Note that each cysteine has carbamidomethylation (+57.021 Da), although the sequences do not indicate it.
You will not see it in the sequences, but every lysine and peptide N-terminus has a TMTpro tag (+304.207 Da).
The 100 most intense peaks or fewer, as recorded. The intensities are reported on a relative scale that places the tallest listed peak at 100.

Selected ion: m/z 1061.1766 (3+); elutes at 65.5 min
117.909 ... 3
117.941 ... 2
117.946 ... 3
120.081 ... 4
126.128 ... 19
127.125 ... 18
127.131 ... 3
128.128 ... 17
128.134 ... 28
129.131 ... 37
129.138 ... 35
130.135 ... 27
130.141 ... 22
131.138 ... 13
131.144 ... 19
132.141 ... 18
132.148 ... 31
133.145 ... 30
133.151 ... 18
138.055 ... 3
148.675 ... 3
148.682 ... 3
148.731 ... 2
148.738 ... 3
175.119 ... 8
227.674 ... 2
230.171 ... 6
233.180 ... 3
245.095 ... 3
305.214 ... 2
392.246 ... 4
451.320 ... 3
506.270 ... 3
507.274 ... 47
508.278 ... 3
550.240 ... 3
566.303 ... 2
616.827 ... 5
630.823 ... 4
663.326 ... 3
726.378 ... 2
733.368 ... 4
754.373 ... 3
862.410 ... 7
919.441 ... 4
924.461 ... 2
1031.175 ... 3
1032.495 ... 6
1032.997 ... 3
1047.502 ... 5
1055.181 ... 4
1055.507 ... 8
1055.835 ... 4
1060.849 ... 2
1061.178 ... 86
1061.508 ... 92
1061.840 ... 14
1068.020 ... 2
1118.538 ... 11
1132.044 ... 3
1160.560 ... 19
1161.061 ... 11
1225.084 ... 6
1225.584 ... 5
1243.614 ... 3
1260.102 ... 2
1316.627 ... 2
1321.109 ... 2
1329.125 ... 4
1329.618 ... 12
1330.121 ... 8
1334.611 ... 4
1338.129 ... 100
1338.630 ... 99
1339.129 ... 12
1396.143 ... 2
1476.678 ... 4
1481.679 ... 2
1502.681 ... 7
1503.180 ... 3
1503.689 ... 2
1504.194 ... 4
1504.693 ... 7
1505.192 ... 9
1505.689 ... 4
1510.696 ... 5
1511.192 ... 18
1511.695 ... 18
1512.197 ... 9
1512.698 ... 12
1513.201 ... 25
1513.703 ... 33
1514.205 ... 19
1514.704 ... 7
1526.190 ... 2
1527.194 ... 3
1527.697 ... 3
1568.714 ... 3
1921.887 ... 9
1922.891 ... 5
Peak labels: 175.12 [y1], 550.24 [y4], 663.33 [y5], 919.44 [y7], 1047.50 [y8], 1118.54 [y9], 1334.61 [y11], 1481.68 [y12], 1568.71 [y13], 1921.89 [y16], 1160.56 [y19++], 1225.08 [y20++], 1338.13 [y22++], 392.25 [b1], 507.27 [b2], 733.37 [b4], 862.41 [b5], 566.30 [b7++], 630.82 [b8++], 924.46 [b13++], 1032.50 [b15++], 1068.02 [b16++], 1132.04 [b17++], 1260.10 [b19++], 1329.13 [y22-H2O++], 1329.62 [y22-NH3++], 1243.61 [b8-NH3], 1055.18 [precursor-H2O+++], 1055.51 [precursor-NH3+++], 1061.18 [precursor+++], 754.37 [int. PEELRE], 120.08 [immonium F], 305.21 [intact tag], 126.13 [reporter ion], 127.13 [reporter ion], 127.13 [reporter ion], 128.13 [reporter ion], 128.13 [reporter ion], 129.13 [reporter ion], 129.14 [reporter ion], 130.14 [reporter ion], 130.14 [reporter ion], 131.14 [reporter ion], 131.14 [reporter ion], 132.14 [reporter ion], 132.15 [reporter ion], 133.15 [reporter ion], 133.15 [reporter ion], 508.28 [b2 isotope], 1033.00 [b15++ isotope], 1055.84 [precursor-NH3+++ isotope], 1061.51 [precursor+++ isotope], 1061.84 [precursor+++ 2nd isotope], 1161.06 [y19++ isotope], 1225.58 [y20++ isotope], 1330.12 [y22-NH3++ isotope], 1338.63 [y22++ isotope], 1339.13 [y22++ 2nd isotope], 1922.89 [y16 isotope]
ID: SDPEELREPQQSFSEAQQQLCNTR (high)
Elemental formula: C125[13C]7H210N38[15N]2O49S
Calculated mass: 3180.5067 Da
Mass error: +0.4 ppm
Protein match: Golgin subfamily B member 1 (GOLGB1, Q14789)
Residues: 3124-3147
Taxon: Homo sapiens
Observed mass: 3180.508 Da
Residues whose order the peaks leave open: P3-E4, L6-R7, P9-Q11, S14-E15, C21-T23

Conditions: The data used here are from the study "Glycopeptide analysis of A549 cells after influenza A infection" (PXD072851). Sample details: organism: Homo sapiens; influenza A virus; strain: A549; material: cells; fraction: F14. Enzyme: trypsin. Fragment ions were generated by HCD.